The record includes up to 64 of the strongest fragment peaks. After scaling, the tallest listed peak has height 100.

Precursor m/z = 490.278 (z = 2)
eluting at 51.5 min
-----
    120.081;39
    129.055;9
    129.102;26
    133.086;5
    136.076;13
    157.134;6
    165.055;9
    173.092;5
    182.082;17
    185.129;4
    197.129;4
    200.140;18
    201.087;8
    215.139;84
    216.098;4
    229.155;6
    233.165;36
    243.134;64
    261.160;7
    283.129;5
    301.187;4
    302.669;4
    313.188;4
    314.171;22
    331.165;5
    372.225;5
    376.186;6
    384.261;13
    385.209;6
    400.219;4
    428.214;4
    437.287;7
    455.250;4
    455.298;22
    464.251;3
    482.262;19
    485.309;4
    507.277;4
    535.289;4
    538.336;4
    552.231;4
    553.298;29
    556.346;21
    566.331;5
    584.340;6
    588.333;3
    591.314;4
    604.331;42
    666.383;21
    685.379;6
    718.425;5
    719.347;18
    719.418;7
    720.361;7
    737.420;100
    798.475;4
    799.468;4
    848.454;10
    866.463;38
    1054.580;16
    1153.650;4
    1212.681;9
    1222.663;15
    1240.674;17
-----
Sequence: LEALAKATY 50% / IEALAKATY 50%
I/L variants: identical fragment masses.
Neutral mass: 978.541 Da
Ion assignments, assuming the first:
| m/z | ion |
|---|---|
| 136.076 | Y immonium |
| 157.134 | internal AL-CO |
| 173.092 | internal AT |
| 182.082 | y1 |
| 185.129 | internal AL |
| 200.140 | internal AK |
| 201.087 | internal EA |
| 215.139 | a2 |
| 243.134 | b2 |
| 283.129 | y2 |
| 301.187 | internal KAT |
| 314.171 | b3 |
| 372.225 | internal AKAT |
| 384.261 | internal ALAK |
| 385.209 | internal EALA |
| 464.251 | y4-H2O |
| 482.262 | y4 |
| 535.289 | y5-H2O |
| 553.298 | y5 |
| 666.383 | y6 |
| 737.420 | y7 |
| 798.475 | b8 |
| 848.454 | y8-H2O |
| 866.463 | y8 |

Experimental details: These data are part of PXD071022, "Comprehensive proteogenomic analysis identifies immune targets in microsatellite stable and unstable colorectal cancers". The analysed material came from Homo sapiens. Experimental condition: material: primary tumor tissue (colon); clinical group: colorectal signet ring cell carcinoma; extract: HLA class I peptides (W6/32 immunoprecipitation). The peptides were measured without protease digestion. Measured on Orbitrap Ascend.